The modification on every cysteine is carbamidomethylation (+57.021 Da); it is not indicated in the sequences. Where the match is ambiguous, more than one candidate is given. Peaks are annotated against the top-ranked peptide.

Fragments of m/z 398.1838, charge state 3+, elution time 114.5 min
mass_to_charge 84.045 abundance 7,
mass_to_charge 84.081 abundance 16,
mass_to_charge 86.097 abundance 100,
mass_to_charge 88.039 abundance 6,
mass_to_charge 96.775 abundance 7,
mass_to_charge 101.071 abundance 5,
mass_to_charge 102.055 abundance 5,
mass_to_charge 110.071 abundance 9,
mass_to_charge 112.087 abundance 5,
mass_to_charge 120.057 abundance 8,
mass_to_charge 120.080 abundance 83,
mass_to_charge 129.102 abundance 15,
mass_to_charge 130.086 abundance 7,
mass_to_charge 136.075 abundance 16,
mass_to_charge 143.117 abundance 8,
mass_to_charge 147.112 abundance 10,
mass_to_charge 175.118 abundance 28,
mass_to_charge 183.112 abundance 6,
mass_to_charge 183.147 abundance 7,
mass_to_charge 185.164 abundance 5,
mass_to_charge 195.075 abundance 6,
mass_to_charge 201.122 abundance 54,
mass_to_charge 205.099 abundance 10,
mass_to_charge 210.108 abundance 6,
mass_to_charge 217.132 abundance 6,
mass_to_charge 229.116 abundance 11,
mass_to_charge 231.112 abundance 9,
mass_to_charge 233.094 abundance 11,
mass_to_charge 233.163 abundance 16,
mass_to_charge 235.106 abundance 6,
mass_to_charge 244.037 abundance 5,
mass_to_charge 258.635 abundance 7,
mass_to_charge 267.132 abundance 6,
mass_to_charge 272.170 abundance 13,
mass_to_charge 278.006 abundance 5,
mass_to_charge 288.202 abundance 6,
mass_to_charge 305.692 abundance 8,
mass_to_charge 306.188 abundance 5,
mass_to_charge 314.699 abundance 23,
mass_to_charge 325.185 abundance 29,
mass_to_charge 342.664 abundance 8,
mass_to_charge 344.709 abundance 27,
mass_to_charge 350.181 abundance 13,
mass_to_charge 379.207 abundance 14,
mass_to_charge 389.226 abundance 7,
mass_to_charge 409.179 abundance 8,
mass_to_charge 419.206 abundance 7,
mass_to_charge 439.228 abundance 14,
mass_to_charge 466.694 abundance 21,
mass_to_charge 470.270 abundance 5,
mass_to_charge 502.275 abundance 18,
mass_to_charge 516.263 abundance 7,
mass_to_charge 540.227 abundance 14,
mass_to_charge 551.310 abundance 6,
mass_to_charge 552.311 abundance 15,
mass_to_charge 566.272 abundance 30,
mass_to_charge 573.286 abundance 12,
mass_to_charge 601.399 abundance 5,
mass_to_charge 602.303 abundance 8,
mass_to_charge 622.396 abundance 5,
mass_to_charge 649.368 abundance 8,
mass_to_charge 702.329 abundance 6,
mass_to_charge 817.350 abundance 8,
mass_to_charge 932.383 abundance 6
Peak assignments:
ion	m/z
y(1) +R	175.118
y(3) +GF	379.207
y(4) +H	516.263
y(4)++	258.635
y(5) +G	573.286
y(6) +E	702.329
y(7) +D	817.350
y(7)++	409.179
y(8) +D	932.383
y(8)++	466.694
y(9)++ +F	540.227
y(6)-H2O++	342.664
a(2)	233.163
imm(E-H2O)	84.045
imm(L/I)	86.097
imm(D)	88.039
imm(E)	102.055
imm(H)	110.071
imm(R-NH3)	112.087
imm(F)	120.080
Top hit: LFDDEGHGFR
Confidence in the match: 0.99
Modified residues: none; Elemental formula: C53H73N15O17; Monoisotopic mass: 1191.5309 Da

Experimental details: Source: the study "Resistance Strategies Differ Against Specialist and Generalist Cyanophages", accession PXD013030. Sample conditions: organism: Synechococcus; treatment: cyanophage infection. Enzymatic digestion was performed using trypsin. Spectra from Q Exactive, fragmentation method HCD.